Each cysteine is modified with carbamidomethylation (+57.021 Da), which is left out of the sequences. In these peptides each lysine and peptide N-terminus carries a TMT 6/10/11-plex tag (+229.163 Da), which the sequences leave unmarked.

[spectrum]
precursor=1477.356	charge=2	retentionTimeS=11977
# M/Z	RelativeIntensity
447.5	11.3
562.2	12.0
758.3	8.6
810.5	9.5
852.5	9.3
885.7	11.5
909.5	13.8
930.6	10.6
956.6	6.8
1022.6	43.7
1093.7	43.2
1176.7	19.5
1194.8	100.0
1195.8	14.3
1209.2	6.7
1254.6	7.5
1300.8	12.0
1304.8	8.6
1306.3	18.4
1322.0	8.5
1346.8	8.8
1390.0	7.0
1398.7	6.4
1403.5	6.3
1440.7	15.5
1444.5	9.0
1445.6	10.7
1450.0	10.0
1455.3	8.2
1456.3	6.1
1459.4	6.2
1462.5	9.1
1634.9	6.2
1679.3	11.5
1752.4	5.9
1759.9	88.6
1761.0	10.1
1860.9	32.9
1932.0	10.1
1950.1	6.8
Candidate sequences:
#1 IPLQEVLATPSLSASFNAPLLDAK | secure, 99%
Chemical formula: C130[13C]8H227N29[15N]2O39 | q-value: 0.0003 | Source protein: Dysferlin (Dysf, Q9ESD7) | Precursor neutral mass: 2952.697 Da | Residues the ladder does not order: P2-E5, P10-L12, S13-A14, S15-N17, P19-L21, A23-K24
What each peak is: y2 at 447.5, y3 at 562.2, b5 at 810.5, y6 at 885.7, b6 at 909.5, y7 at 956.6, b7 at 1022.6, b8 at 1093.7, b9-H2O at 1176.7, b9 at 1194.8, b9 isotope at 1195.8, y10 at 1304.8, y23++ at 1306.3, y12-NH3 at 1445.6, y12 at 1462.5, y15 at 1759.9, y15 isotope at 1761.0, y16 at 1860.9, y17 at 1932.0

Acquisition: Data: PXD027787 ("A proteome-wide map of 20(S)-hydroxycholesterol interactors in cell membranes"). Taxon: Mus musculus. Recorded for this sample: strain: NIH3T3; material: cell lysate; extract: biotinylated 20(S)-hydroxycholesterol probe pulldown; method: TMT6plex labelling, real-time search. The digesting enzyme was trypsin. Fragmentation = CID. Fragment tolerance: 0.5 m/z.